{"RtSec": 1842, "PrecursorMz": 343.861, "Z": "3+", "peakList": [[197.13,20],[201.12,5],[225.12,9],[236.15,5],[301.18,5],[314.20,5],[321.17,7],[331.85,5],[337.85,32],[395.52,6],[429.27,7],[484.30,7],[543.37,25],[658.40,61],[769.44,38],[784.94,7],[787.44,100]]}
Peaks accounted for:
y4	543.37
y5 +D	658.40
y6 +E	787.44
y2-NH3	314.20
y6-H2O	769.44
b2-H2O	225.12
prec-H2O 3+	337.85
Sequence: ELEDLVRR - 90%
PTMs: none
Formula: C43H76N14O15
Theoretical neutral mass: 1028.5615 Da
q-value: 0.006
Protein match: NAD-dependent protein deacetylase sirtuin-2 (Sirt2, Q8VDQ8)
Location: 340-347
Observed mass: 1028.561 Da

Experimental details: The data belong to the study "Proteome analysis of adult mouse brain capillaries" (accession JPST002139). Material from Mus musculus was analysed. Experimental condition: time: adult. The digesting enzyme was trypsin. MS used: TripleTOF 5600.